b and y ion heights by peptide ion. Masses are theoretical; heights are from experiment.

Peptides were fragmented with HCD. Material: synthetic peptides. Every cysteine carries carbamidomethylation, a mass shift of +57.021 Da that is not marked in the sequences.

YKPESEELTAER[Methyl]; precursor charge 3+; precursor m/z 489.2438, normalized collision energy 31
189.135 150 "y1"
195.113 10 "b3(2+)"
245.635 70 "y4(2+)"
292.166 120 "b2"
302.177 20 "y5(2+)"
318.177 140 "y2"
367.671 10 "b6(2+)"
389.214 460 "y3"
432.193 40 "b7(2+)"
474.735 20 "y8(2+)"
490.262 1000 "y4"
518.261 10 "b4"
587.783 40 "y10(2+)"
603.346 280 "y5"
605.293 20 "b5"
651.830 20 "y11(2+)"
732.389 110 "y6"
734.336 70 "b6"
861.431 10 "y7"
863.378 220 "b7"
948.463 50 "y8"
976.462 30 "b8"
1077.510 20 "b9"

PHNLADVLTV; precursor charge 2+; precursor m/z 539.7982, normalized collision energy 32
110.071 30 "imm(H)"
118.086 130 "y1"
219.134 860 "y2"
235.119 250 "b2"
324.659 110 "b6(2+)"
332.218 20 "y3"
349.162 120 "b3"
374.193 90 "b7(2+)"
430.735 20 "b8(2+)"
462.246 130 "b4"
481.259 110 "b9(2+)"
533.283 140 "b5"
648.310 710 "b6"
747.378 1000 "b7"
860.462 380 "b8"
961.510 30 "b9"

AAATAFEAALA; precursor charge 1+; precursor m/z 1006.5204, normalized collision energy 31
143.081 110 "b2"
214.119 270 "b3"
315.166 300 "b4"
386.203 650 "b5"
533.272 360 "b6"
662.314 670 "b7"
733.352 1000 "b8"
804.389 330 "b9"

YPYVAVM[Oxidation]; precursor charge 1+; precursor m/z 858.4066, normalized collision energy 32
166.053 360 "y1"
261.123 1000 "b2"
265.122 300 "y2"
336.159 120 "y3"
424.187 760 "b3"
435.227 100 "y4"
523.255 470 "b4"
594.292 440 "b5"
693.361 160 "b6"
695.343 80 "y6"

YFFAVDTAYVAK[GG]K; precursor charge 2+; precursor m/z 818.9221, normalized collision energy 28
147.113 80 "y1"
311.139 650 "b2"
389.251 160 "y2"
458.207 390 "b3"
460.288 260 "y3"
529.245 300 "b4"
554.803 40 "y9(2+)"
559.356 140 "y4"
590.322 20 "y10(2+)"
628.313 90 "b5"
663.856 250 "y11(2+)"
722.420 270 "y5"
737.390 50 "y12(2+)"
743.340 20 "b6"
793.457 210 "y6"
844.388 30 "b7"
894.504 270 "y7"
915.425 40 "b8"
1009.531 1000 "y8"
1078.488 30 "b9"
1108.600 580 "y9"
1179.637 490 "y10"
1326.705 380 "y11"

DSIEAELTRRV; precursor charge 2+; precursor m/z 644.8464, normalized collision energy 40
118.086 20 "y1"
203.066 480 "b2"
274.187 170 "y2"
316.150 220 "b3"
322.714 300 "y5(2+)"
387.235 60 "y6(2+)"
422.754 600 "y7(2+)"
445.193 170 "b4"
487.275 60 "y8(2+)"
516.230 60 "b5"
531.336 50 "y4"
543.817 100 "y9(2+)"
586.307 320 "b10(2+)"
587.333 1000 "y10(2+)"
644.420 120 "y5"
773.463 40 "y6"
844.500 150 "y7"
973.543 160 "y8"
1015.505 60 "b9"

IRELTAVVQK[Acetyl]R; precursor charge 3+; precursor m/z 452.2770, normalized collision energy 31
175.119 100 "y1"
237.145 20 "y3(2+)"
270.192 20 "b2"
286.679 80 "y4(2+)"
307.187 20 "b5(2+)"
336.214 10 "y5(2+)"
342.706 30 "b6(2+)"
345.224 160 "y2"
399.235 50 "b3"
473.283 810 "y3"
512.319 70 "b4"
572.352 1000 "y4"
613.367 150 "b5"
671.420 180 "y5"
684.404 820 "b6"
742.457 70 "y6"
783.472 350 "b7"
882.541 20 "b8"

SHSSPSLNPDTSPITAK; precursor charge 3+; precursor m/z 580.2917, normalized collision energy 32
147.113 100 "y1"
218.150 90 "y2"
225.098 420 "b2"
248.611 20 "b5(2+)"
265.171 30 "y5(2+)"
292.127 30 "b6(2+)"
312.130 180 "b3"
319.198 220 "y3"
348.669 20 "b7(2+)"
399.162 320 "b4"
405.691 20 "b8(2+)"
432.282 20 "y4"
465.251 1000 "y9(2+)"
522.272 50 "y10(2+)"
529.334 550 "y5"
583.247 680 "b6"
616.366 240 "y6"
696.331 420 "b7"
717.414 550 "y7"
810.374 360 "b8"
832.441 440 "y8"
929.494 990 "y9"
1043.537 50 "y10"

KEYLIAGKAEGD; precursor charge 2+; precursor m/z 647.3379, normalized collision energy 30
134.045 167 "y1"
191.066 167 "y2"
258.145 333 "b2"
391.146 167 "y4"
421.208 417 "b3"
519.241 250 "y5"
534.292 583 "b4"
552.308 417 "b10(2+)"
576.262 833 "y6"
580.819 167 "b11(2+)"
718.413 417 "b6"
760.384 1000 "y8"
775.435 83 "b7"
873.468 500 "y9"
903.530 250 "b8"
974.567 83 "b9"
1036.531 750 "y10"
1165.573 333 "y11"

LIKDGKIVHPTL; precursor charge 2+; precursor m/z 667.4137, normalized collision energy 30
227.175 140 "b2"
233.150 110 "y2"
330.202 1000 "y3"
355.270 30 "b3"
467.261 180 "y4"
470.297 130 "b4"
502.816 100 "b9(2+)"
527.319 20 "b5"
551.343 90 "b10(2+)"
554.330 940 "y10(2+)"
566.330 70 "y5"
601.866 190 "b11(2+)"
610.872 250 "y11(2+)"
655.414 70 "b6"
679.414 70 "y6"
768.498 60 "b7"
807.509 30 "y7"
864.530 200 "y8"
867.566 100 "b8"
979.557 370 "y9"
1004.625 620 "b9"
1107.652 350 "y10"

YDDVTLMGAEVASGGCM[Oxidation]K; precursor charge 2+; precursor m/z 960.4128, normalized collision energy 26
279.098 40 "b2"
394.124 480 "b3"
493.193 110 "b4"
511.200 60 "y4"
568.222 160 "y5"
594.241 110 "b5"
655.254 270 "y6"
707.325 200 "b6"
726.291 360 "y7"
825.359 180 "y8"
838.365 60 "b7"
954.402 230 "y9"
1025.439 150 "y10"
1082.460 1000 "y11"
1095.466 60 "b10"
1194.535 50 "b11"
1213.501 660 "y12"
1326.585 210 "y13"
1427.633 220 "y14"

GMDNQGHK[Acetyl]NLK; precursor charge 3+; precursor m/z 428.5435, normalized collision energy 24
147.113 30 "y1"
189.069 60 "b2"
369.716 20 "y6(2+)"
374.240 20 "y3"
433.746 30 "y7(2+)"
490.767 120 "y8(2+)"
544.345 30 "y4"
548.281 1000 "y9(2+)"
613.801 20 "y10(2+)"
681.404 20 "y5"
738.426 60 "y6"

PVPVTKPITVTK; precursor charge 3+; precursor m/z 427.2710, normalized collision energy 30
147.113 270 "y1"
197.128 920 "b2"
248.160 340 "y2"
294.181 100 "b3"
329.710 200 "y6(2+)"
347.229 90 "y3"
360.226 30 "b7(2+)"
393.250 90 "b4"
444.282 60 "y8(2+)"
448.277 250 "y4"
493.816 140 "y9(2+)"
542.342 790 "y10(2+)"
561.361 90 "y5"
622.392 50 "b6"
658.413 1000 "y6"
719.445 40 "b7"
786.508 150 "y7"
887.556 700 "y8"
986.624 130 "y9"